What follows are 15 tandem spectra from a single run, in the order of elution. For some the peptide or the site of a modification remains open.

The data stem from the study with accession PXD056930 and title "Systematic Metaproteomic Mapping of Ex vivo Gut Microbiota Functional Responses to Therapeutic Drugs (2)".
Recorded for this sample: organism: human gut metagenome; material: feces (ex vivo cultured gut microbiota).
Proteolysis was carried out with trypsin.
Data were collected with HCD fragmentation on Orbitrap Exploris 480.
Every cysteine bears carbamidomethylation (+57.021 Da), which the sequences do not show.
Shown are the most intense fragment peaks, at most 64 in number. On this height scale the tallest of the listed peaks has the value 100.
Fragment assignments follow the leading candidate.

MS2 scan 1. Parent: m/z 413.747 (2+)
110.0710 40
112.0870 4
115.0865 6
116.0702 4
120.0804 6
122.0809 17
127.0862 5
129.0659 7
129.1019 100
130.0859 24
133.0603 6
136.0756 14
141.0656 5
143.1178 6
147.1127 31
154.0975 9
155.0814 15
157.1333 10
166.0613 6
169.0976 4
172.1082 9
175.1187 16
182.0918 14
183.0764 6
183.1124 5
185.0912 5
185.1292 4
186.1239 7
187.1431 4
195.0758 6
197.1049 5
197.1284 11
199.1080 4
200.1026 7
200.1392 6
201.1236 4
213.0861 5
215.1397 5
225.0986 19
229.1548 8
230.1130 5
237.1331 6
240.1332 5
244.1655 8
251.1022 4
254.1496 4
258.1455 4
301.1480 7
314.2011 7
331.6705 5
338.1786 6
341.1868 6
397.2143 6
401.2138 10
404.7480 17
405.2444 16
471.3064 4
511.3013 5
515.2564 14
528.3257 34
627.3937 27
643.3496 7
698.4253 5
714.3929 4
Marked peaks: 147.1127: y1 +K; 244.1655: y2 +P; 471.3064: y4 +AR; 528.3257: y5 +G; 627.3937: y6 +V; 314.2011: y6(2+); 698.4253: y7 +A; 200.1026: b2 +QA; 129.1019: y1-H2O; 130.0859: y1-NH3; 511.3013: y5-NH3; 182.0918: b2-H2O; 183.0764: b2-NH3; 338.1786: b4-H2O; 172.1082: a2; 404.7480: p-H2O(2+); 112.0870: imm(R-NH3)
Interpretation: QAVGARPK, 95%
Theoretical neutral mass: 825.4821 Da; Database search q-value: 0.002; Observed mass: 825.479 Da

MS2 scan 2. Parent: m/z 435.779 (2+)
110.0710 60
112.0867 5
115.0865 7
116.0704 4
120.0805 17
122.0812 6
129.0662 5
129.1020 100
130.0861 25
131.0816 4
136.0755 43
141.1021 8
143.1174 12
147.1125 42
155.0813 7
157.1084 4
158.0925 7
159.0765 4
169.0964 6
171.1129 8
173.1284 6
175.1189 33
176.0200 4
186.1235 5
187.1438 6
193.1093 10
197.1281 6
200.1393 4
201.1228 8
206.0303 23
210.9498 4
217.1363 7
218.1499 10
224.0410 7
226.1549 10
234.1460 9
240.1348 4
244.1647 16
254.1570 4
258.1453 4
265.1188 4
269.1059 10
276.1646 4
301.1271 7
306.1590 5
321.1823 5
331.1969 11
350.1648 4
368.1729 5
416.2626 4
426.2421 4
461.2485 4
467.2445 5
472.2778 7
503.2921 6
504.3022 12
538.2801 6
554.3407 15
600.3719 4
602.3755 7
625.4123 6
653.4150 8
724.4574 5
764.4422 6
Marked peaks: no assignments
Interpretation: unknown
Observed mass: 869.543 Da

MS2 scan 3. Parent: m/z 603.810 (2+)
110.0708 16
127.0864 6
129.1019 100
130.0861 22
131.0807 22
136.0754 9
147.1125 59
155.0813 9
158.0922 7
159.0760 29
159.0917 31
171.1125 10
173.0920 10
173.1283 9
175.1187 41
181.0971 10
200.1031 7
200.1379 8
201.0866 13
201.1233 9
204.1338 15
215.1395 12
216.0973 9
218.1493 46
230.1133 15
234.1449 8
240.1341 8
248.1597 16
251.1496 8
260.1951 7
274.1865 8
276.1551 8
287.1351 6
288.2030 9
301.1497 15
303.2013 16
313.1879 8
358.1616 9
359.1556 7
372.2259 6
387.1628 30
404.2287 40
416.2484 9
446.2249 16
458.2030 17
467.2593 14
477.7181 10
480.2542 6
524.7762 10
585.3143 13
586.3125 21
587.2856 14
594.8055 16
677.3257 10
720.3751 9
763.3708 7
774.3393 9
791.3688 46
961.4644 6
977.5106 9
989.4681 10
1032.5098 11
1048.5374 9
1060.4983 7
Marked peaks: 147.1125: y1 +K; 248.1597: y2 +T; 720.3751: y6; 977.5106: y8 +EK; 524.7762: y9(2+) +A; 159.0760: b2 +SA; 230.1133: b3 +A; 359.1556: b4 +E; 129.1019: y1-H2O; 130.0861: y1-NH3; 480.2542: y8-H2O(2+); 131.0807: a2; 594.8055: p-H2O(2+)
Interpretation: SAAEKTEELTK, 75%
Observed mass: 1205.605 Da

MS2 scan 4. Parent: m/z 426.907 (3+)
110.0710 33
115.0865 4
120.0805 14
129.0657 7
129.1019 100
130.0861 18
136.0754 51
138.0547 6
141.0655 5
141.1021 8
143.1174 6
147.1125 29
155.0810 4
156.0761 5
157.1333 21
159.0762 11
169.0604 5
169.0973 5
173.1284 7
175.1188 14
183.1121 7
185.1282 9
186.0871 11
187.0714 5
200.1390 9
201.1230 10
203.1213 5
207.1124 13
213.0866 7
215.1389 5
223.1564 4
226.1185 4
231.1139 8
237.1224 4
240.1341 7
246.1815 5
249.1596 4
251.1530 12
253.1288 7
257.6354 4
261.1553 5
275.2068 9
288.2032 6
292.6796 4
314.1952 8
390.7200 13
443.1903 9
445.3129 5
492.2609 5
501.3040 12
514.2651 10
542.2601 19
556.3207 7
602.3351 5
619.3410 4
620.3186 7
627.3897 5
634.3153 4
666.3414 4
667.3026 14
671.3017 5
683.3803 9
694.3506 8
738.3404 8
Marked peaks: no assignments
Interpretation: no confident match
Observed mass: 1277.699 Da

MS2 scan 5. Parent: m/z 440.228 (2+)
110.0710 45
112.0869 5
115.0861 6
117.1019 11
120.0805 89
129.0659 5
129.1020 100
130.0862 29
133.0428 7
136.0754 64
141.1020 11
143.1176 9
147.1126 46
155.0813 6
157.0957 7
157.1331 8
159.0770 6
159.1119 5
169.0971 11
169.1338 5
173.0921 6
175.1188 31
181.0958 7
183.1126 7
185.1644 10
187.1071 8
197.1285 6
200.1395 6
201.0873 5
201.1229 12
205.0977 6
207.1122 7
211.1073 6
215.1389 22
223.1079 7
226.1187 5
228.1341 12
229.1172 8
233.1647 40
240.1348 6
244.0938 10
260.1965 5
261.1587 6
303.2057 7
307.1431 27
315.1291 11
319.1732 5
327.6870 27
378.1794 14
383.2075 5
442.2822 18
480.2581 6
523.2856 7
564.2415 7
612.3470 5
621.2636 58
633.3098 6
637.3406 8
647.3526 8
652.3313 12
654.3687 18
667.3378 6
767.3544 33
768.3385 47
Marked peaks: no assignments
Interpretation: unidentified
Observed mass: 878.441 Da

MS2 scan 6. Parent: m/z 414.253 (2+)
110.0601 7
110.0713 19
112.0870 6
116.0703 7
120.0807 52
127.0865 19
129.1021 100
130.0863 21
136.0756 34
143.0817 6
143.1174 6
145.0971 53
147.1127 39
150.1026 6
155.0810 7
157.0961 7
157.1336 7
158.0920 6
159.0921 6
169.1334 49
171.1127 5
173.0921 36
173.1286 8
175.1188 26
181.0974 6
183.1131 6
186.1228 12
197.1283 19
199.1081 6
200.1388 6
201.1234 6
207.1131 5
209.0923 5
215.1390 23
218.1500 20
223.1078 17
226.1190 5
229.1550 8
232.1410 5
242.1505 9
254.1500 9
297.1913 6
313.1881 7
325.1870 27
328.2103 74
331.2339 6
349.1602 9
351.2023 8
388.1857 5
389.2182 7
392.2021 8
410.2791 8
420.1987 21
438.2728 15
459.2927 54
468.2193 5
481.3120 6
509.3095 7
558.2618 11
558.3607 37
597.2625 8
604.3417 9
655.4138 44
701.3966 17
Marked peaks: 147.1127: y1 +K; 218.1500: y2 +A; 331.2339: y3 +I; 459.2927: y5 +GA; 558.3607: y6 +V; 655.4138: y7 +P; 328.2103: y7(2+); 173.0921: b2 +AT; 129.1021: y1-H2O; 130.0863: y1-NH3; 200.1388: y2-H2O; 201.1234: y2-NH3; 155.0810: b2-H2O; 351.2023: b4-H2O; 145.0971: a2; 242.1505: a3; 254.1500: internal PVG; 313.1881: internal GAIA; 325.1870: internal PVGA; 438.2728: internal PVGAI; 509.3095: internal PVGAIA
Interpretation: ATPVGAIAK, 95%
Theoretical neutral mass: 826.4913 Da; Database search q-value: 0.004; Observed mass: 826.491 Da

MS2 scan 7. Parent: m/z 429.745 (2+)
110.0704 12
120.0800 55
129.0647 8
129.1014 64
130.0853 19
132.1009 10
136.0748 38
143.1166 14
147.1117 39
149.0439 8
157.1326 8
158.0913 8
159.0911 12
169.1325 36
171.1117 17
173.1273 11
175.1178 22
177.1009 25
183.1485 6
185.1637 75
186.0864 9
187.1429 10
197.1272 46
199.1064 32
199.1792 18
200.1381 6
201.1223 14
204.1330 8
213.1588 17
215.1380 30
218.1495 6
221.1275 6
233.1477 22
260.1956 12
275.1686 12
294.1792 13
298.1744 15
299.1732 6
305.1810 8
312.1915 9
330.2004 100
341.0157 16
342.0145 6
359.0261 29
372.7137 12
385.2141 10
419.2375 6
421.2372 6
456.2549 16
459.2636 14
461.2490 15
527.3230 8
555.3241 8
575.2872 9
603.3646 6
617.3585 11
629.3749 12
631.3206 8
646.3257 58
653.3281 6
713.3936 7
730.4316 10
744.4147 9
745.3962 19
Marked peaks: 147.1117: y1 +K; 218.1495: y2 +A; 275.1686: y3 +G; 461.2490: y4 +W; 575.2872: y5 +N; 646.3257: y6 +A; 745.3962: y7 +V; 213.1588: b2 +LV; 129.1014: y1-H2O; 130.0853: y1-NH3; 200.1381: y2-H2O; 201.1223: y2-NH3; 185.1637: a2; 159.0911: imm(W)
Interpretation: LVANWGAK, 99%
Theoretical neutral mass: 857.4759 Da; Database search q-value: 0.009; Observed mass: 857.475 Da

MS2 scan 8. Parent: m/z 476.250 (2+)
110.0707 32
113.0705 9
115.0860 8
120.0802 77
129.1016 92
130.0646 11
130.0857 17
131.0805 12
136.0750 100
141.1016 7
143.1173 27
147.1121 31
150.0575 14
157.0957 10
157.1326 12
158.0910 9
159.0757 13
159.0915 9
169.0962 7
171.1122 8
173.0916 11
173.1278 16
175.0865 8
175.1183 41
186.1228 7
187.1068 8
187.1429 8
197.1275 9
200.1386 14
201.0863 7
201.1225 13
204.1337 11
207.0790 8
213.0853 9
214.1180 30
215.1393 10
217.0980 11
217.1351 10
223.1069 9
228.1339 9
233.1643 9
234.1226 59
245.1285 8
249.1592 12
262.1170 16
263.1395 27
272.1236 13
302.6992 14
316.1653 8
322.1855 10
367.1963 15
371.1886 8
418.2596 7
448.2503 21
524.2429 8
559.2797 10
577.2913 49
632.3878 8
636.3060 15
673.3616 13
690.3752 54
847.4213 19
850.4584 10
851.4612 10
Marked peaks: 175.1183: y1 +R; 448.2503: y4 +TAT; 577.2913: y5 +E; 690.3752: y6 +I; 262.1170: b2 +NF; 158.0910: y1-NH3; 559.2797: y5-H2O; 234.1226: a2; 120.0802: imm(F)
Interpretation: NFIETATR, 80%
Observed mass: 950.485 Da

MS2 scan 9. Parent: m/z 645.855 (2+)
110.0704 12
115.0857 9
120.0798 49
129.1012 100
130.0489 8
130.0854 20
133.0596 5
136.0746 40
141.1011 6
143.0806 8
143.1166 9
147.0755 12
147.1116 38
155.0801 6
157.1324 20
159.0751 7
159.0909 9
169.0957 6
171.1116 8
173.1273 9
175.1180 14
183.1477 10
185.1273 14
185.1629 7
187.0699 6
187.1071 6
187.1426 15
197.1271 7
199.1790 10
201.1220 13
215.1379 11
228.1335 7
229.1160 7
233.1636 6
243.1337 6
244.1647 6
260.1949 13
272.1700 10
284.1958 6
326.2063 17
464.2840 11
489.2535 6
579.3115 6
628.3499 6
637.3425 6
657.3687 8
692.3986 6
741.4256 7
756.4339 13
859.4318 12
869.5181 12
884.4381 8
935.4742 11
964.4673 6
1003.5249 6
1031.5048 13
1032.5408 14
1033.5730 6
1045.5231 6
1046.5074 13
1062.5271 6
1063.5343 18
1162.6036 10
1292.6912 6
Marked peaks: no assignments
Interpretation: unidentified
Observed mass: 1289.695 Da

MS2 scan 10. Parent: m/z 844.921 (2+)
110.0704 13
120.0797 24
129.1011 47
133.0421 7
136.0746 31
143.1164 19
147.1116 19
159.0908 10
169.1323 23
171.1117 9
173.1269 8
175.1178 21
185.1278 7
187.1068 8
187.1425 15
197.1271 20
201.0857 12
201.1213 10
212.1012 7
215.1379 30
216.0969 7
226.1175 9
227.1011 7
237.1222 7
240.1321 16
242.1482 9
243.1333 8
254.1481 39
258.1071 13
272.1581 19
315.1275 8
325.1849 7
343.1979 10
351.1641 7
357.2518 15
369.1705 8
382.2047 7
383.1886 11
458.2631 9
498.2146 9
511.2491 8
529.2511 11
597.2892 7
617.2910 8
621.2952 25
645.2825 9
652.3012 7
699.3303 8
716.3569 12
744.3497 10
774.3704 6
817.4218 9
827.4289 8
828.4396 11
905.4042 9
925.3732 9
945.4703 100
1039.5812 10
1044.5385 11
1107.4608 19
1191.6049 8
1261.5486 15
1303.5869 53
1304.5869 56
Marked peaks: 175.1178: y1 +R; 621.2952: y5; 945.4703: y8 +PQV; 1044.5385: y9 +V; 1191.6049: y10 +F; 240.1321: b2 +[-17.0265]-QK; 369.1705: b3 +E; 498.2146: b4 +E; 645.2825: b5 +F; 744.3497: b6 +V; 351.1641: b3-H2O; 617.2910: a5; 716.3569: a6; 254.1481: internal VPG; 325.1849: internal VPQ; 382.2047: internal QVPG; 383.1886: internal VPGE; 120.0797: imm(F); 136.0746: imm(Y)
Interpretation: [-17.0265]-QKEEFVPQVPGEYR, 90%
Theoretical neutral mass: 1687.8206 Da; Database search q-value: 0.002; Observed mass: 1687.827 Da

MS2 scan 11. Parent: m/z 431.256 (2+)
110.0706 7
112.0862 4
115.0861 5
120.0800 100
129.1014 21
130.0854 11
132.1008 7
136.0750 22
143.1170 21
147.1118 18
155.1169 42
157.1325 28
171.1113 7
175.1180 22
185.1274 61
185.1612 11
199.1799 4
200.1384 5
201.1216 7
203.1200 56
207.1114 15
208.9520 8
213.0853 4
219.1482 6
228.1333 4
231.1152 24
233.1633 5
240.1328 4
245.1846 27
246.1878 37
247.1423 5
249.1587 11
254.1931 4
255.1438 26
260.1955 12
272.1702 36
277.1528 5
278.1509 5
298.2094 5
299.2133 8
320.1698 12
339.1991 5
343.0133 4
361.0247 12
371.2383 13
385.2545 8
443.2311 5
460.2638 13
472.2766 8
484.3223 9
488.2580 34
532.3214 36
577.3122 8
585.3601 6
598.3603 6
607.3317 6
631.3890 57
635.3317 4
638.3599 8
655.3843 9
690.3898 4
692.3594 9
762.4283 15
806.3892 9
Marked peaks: 175.1180: y1 +R; 272.1702: y2 +P; 385.2545: y3 +I; 532.3214: y4 +F; 631.3890: y5 +V; 762.4283: y6 +M; 231.1152: b2 +VM; 255.1438: y2-NH3; 203.1200: a2; 112.0862: imm(R-NH3); 120.0800: imm(F)
Interpretation: VMVFIPR, 95%
Theoretical neutral mass: 860.4942 Da; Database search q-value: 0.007; Observed mass: 860.497 Da
Likely co-fragmented peptide: RYPAFGNLVPR/3 at m/z 430.58, with 320.1698: b2; 371.2383: y3; 484.3223: y4; 488.2580: b4; 598.3603: y5; 655.3843: y6; 806.3892: b7

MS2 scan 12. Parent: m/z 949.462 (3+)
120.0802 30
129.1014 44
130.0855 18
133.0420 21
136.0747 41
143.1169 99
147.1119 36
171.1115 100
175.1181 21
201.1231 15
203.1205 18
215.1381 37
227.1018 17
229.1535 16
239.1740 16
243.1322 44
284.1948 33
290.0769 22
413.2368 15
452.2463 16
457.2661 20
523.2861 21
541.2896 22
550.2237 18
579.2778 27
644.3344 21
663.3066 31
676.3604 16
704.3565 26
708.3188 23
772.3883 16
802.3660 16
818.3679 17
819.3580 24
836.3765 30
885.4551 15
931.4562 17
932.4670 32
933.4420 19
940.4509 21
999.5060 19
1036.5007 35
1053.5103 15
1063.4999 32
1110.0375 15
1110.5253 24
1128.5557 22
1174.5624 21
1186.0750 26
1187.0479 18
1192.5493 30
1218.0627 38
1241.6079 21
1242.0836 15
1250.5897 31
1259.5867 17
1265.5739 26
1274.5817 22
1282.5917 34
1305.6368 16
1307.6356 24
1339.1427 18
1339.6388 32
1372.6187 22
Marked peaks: no assignments
Interpretation: none found
Observed mass: 2845.364 Da

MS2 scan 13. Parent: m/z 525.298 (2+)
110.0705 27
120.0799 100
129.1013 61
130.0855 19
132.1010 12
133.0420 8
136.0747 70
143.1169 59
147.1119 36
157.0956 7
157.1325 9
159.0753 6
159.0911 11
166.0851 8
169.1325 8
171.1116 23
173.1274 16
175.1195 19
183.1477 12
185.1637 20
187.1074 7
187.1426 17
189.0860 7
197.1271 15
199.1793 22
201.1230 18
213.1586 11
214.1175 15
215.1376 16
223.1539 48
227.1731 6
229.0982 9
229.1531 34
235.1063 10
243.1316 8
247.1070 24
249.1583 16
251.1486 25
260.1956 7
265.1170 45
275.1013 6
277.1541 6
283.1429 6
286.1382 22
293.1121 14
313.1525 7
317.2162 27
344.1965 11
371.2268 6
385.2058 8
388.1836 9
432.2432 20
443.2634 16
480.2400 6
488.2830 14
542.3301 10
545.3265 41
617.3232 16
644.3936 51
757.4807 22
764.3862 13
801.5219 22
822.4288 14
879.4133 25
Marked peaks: 147.1119: y1 +K; 260.1956: y2 +L; 317.2162: y3 +G; 432.2432: y4 +D; 545.3265: y5 +L; 644.3936: y6 +V; 757.4807: y7 +I; 293.1121: b2 +EY; 129.1013: y1-H2O; 130.0855: y1-NH3; 275.1013: b2-H2O; 388.1836: b3-H2O; 265.1170: a2; 286.1382: internal LDG; 385.2058: internal VLDG; 136.0747: imm(Y)
Interpretation: EYIVLDGLK, 99%
Theoretical neutral mass: 1048.5805 Da; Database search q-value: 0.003; Observed mass: 1048.581 Da

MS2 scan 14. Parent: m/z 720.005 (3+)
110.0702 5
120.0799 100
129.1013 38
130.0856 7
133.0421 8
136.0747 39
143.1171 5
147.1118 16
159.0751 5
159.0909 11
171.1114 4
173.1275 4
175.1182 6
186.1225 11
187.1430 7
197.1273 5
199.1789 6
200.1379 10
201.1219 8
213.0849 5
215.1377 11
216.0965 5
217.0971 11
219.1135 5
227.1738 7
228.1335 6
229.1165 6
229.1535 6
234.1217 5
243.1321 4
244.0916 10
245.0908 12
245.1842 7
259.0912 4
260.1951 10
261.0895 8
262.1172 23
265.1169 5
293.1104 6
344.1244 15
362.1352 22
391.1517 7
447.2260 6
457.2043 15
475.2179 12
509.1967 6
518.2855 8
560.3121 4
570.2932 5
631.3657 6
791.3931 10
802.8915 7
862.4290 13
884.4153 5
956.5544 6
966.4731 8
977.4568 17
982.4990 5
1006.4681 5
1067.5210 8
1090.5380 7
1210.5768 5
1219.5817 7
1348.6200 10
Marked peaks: no assignments
Interpretation: unknown
Observed mass: 2156.993 Da

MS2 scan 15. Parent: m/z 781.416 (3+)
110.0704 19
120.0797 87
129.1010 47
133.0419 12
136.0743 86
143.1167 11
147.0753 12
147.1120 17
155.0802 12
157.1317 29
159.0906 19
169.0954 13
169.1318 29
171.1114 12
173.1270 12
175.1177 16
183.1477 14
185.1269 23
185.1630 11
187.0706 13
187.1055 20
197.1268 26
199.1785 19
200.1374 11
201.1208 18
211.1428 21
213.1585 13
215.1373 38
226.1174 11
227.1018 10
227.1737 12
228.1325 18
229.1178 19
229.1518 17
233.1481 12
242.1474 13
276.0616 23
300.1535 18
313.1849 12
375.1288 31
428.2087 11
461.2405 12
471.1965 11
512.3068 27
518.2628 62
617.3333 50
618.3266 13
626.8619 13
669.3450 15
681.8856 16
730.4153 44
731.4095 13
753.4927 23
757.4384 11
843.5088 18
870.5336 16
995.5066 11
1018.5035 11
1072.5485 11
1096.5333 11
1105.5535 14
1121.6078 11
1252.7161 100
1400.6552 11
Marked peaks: no assignments
Interpretation: unidentified
Observed mass: 2341.226 Da